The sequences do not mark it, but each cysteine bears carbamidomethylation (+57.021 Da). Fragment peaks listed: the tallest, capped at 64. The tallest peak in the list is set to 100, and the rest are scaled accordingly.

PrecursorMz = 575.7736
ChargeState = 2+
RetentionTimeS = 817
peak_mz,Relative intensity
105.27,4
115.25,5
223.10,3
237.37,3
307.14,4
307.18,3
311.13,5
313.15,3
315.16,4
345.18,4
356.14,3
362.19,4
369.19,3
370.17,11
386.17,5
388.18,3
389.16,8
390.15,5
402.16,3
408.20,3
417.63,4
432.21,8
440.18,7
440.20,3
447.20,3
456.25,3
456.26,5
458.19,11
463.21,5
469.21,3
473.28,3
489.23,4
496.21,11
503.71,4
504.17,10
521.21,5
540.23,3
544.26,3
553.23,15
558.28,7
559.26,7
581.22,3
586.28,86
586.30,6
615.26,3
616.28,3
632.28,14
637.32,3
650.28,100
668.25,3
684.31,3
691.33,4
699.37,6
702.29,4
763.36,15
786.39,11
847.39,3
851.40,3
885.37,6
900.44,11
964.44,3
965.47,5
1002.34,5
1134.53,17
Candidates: {"SVNSLPGSM(ox)DK": "99%"}
Molecular formula: C46H79N13O19S; Precursor error: -0.8 ppm; Share of listed intensity explained: 56%; Bonds covered: 5 of 10; Observed mass: 1149.533 Da
Interpreted peaks: 496.21 -> y4, 553.23 -> y5 +G, 650.28 -> y6 +P, 763.36 -> y7 +L, 964.44 -> y9 +NS, 388.18 -> b4, 345.18 -> y3-64, 432.21 -> y4-64, 586.28 -> y6-64, 632.28 -> y6-18, 699.37 -> y7-64, 900.44 -> y9-64, 370.17 -> b4-18, 637.32 -> b7-18, 315.16 -> int(NSL)

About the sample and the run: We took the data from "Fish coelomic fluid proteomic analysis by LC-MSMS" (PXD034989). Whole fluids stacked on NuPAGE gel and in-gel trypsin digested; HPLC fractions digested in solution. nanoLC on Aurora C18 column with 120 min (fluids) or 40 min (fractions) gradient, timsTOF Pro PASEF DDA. Enzyme: trypsin. Which instrument? timsTOF Pro.